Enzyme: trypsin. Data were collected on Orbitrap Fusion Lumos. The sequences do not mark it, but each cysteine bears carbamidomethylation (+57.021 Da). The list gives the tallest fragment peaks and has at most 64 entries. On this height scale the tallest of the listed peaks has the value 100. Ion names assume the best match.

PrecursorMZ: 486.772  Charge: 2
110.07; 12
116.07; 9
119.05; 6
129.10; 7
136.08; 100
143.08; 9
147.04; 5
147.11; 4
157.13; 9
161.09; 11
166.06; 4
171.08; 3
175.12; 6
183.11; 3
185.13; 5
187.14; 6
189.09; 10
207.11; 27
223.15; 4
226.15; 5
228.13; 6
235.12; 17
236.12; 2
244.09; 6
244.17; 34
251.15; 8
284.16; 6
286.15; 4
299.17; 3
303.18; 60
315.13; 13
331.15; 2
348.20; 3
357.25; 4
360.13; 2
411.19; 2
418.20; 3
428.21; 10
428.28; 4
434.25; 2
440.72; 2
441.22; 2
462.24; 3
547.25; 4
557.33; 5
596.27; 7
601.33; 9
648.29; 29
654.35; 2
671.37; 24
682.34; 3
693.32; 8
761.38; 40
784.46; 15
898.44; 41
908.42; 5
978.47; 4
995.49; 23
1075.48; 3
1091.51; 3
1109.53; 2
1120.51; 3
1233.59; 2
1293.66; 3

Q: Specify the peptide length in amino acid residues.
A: The peptide has 9 residues.

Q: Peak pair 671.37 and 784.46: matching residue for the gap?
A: With a residue mass of 113.08, leucine or isoleucine (L/I) matches the gap of 113.09.

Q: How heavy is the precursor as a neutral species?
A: Multiplying (m/z − 1.00728) by 2 gives a neutral mass of 971.529 Da.

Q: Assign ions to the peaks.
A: 147.11 is y1, 244.17 is y2, 357.25 is y3, 428.28 is y4, 557.33 is y5, 671.37 is y6, 784.46 is y7, 189.09 is b2, 129.10 is y1-H2O, 226.15 is y2-H2O, 654.35 is y6-NH3, 434.25 is y8-H2O++, 171.08 is b2-H2O, 284.16 is b3-H2O, 161.09 is a2

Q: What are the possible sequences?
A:
- STINEALPK: high, 99%
Apparently also in the isolation window: YAINPHLTEDQR, charge 3, m/z 486.24; its peaks: 175.12 is y1, 303.18 is y2, 418.20 is y3, 648.29 is y5, 761.38 is y6, 898.44 is y7, 995.49 is y8, 1109.53 is y9, 1293.66 is y11